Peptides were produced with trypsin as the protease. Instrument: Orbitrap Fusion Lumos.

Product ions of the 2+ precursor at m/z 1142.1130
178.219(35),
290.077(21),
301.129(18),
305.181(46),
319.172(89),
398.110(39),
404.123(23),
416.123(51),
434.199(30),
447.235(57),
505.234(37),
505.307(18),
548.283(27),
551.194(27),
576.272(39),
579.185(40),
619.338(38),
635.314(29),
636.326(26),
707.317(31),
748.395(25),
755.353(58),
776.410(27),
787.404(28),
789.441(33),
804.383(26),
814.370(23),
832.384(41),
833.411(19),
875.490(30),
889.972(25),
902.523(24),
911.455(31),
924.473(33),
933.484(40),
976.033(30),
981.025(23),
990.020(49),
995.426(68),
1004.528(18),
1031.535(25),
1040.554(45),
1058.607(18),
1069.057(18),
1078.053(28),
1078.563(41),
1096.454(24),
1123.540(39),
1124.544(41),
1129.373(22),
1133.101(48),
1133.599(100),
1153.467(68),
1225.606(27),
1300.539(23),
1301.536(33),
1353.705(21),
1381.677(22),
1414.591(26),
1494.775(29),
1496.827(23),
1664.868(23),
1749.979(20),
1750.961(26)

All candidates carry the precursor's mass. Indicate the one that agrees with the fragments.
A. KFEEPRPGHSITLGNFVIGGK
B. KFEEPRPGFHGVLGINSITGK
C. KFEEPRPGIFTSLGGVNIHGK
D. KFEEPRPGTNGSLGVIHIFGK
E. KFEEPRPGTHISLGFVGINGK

B, which is KFEEPRPGFHGVLGINSITGK.

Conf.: 0.99
Interpreted peaks:
| m/z | ion |
|---|---|
| 305.181 | y3 |
| 505.307 | y5 |
| 619.338 | y6 |
| 789.441 | y8 |
| 902.523 | y9 |
| 1058.607 | y11 |
| 1496.827 | y15 |
| 1749.979 | y17 |
| 875.490 | y17²⁺ |
| 1004.528 | y19²⁺ |
| 1078.053 | y20²⁺ |
| 787.404 | b6 |
| 1225.606 | b10 |
| 1381.677 | b12 |
| 1494.775 | b13 |
| 776.410 | b14²⁺ |
| 1664.868 | b15 |
| 889.972 | b16²⁺ |
| 933.484 | b17²⁺ |
| 990.020 | b18²⁺ |
| 1040.554 | b19²⁺ |
| 1069.057 | b20²⁺ |
| 924.473 | b8-NH3 |
| 981.025 | b18-H2O²⁺ |
| 1031.535 | b19-H2O²⁺ |
| 1353.705 | a12 |
| 1133.101 | prec-H2O²⁺ |
| 1133.599 | prec-NH3²⁺ |
| 1078.563 | y20²⁺ iso1 |